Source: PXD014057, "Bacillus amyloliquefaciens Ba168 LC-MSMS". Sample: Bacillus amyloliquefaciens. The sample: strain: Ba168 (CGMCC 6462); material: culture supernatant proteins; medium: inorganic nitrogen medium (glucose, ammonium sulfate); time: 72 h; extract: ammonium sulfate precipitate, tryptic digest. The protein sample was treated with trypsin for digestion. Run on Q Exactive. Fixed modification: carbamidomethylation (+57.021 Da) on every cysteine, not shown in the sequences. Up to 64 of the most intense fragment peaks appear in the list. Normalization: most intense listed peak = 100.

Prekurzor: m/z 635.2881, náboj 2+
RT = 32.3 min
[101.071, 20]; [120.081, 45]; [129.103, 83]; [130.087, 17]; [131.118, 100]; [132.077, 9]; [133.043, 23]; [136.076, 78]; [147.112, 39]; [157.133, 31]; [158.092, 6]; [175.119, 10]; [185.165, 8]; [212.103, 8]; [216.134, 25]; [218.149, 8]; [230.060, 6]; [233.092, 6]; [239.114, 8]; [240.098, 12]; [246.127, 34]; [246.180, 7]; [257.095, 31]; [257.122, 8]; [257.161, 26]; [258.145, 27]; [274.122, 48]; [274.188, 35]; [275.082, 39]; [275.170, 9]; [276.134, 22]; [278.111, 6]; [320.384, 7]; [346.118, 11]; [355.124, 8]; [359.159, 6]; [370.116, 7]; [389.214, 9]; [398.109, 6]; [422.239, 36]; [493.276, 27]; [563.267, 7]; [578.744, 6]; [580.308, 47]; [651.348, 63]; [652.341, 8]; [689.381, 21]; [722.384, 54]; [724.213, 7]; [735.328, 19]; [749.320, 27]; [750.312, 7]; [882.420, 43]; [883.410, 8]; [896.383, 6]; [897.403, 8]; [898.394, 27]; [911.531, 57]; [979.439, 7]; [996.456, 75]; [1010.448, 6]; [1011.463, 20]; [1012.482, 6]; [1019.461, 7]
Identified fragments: 147.11 [y1] | 275.17 [y2] | 422.24 [y3] | 493.28 [y4] | 580.31 [y5] | 651.35 [y6] | 722.38 [y7] | 882.42 [y8] | 996.46 [y9] | 578.74 [y10^2] | 274.12 [b2] | 129.10 [y1-18] | 130.09 [y1-17] | 257.16 [y2-18] | 258.15 [y2-17] | 979.44 [y9-17] | 246.13 [a2] | 346.12 [int NCA] | 101.07 [imm(Q)] | 120.08 [imm(F)] | 133.04 [imm(C(cam))]
Possible peptides:
- LCNCAASAFQK: secure, 99%
Mods: only the fixed ones
Molecular formula: C52H84N16O17S2
Intensity explained: 50%
Precursor neutral mass: 1268.562 Da
Order taken from the database: none